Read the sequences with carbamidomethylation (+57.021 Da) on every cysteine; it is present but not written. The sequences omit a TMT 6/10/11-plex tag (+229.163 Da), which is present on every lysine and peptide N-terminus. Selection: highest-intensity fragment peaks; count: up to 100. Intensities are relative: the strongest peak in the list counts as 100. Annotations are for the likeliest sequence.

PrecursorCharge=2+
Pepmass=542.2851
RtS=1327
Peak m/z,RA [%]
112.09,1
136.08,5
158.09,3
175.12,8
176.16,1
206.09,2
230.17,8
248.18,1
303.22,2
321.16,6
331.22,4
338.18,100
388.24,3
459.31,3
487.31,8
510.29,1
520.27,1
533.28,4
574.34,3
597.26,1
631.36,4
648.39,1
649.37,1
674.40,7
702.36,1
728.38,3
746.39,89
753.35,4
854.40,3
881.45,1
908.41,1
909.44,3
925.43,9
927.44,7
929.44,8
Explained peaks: y1 (175.12), y2 (338.18), y5 (597.26), y7 (753.35), b1 (331.22), b2 (388.24), b3 (487.31), b4 (574.34), b5 (631.36), b6 (746.39), b7 (909.44), y1-NH3 (158.09), y2-NH3 (321.16), b6-H2O (728.38), a1 (303.22), a3 (459.31), a7 (881.45), parent-H2O²⁺ (533.28), imm(R-NH3) (112.09), imm(Y) (136.08), tag ion (230.17)
Ranked matches:
1. TGVSGDYR (0.99)
PTMs: only the fixed ones | Calculated mass: 1082.5559 Da | Mass error: -0.3 ppm | Explained intensity: 85% | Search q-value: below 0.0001 | Protein's organism: Felis catus | Residues the ladder does not order: none

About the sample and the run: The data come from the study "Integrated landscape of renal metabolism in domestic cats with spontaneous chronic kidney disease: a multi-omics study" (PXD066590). Organism: Felis catus. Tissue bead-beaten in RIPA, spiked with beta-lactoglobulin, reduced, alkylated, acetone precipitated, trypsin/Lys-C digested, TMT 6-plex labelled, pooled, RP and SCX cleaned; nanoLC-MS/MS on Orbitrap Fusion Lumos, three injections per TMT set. Conditions of this sample: material: kidney cortex. Enzyme used for proteolysis: trypsin. Instrument for these spectra: Orbitrap Fusion Lumos.